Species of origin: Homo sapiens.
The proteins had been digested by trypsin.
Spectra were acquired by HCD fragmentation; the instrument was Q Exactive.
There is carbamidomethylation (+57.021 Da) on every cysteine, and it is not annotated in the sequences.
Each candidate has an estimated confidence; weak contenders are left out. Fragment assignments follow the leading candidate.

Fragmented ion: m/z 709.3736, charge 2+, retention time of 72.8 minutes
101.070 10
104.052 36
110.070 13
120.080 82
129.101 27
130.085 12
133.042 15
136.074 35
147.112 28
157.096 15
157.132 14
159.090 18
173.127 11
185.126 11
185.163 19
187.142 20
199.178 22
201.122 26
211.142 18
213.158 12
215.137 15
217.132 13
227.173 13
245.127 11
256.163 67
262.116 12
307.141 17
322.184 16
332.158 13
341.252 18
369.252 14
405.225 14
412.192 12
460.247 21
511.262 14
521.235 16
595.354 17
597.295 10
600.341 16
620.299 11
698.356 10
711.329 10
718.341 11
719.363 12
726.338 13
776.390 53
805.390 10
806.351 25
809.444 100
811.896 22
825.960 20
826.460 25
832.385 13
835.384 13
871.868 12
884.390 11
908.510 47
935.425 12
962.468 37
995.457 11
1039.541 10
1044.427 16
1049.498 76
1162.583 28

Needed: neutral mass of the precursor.
By the relation M = (m/z − 1.00728) × 2, M is 1416.733 Da.

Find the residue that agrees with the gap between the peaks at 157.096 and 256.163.
Here the gap is 99.067, a match for valine (V) with its residue mass of 99.068.

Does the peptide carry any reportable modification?
No reportable modification.

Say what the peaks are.
- 129.101: a(2)
- 130.085: y(1)-NH3
- 133.042: C(cam) immonium
- 147.112: y(1)
- 157.096: b(2)
- 159.090: W immonium
- 256.163: b(3)
- 307.141: y(2)
- 521.235: y(4)
- 620.299: y(5)
- 719.363: y(6)
- 776.390: y(7)
- 962.468: y(8)
- 1049.498: y(9)
- 1162.583: y(10)

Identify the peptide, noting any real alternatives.
1. VGVISWGVVDVCK 99%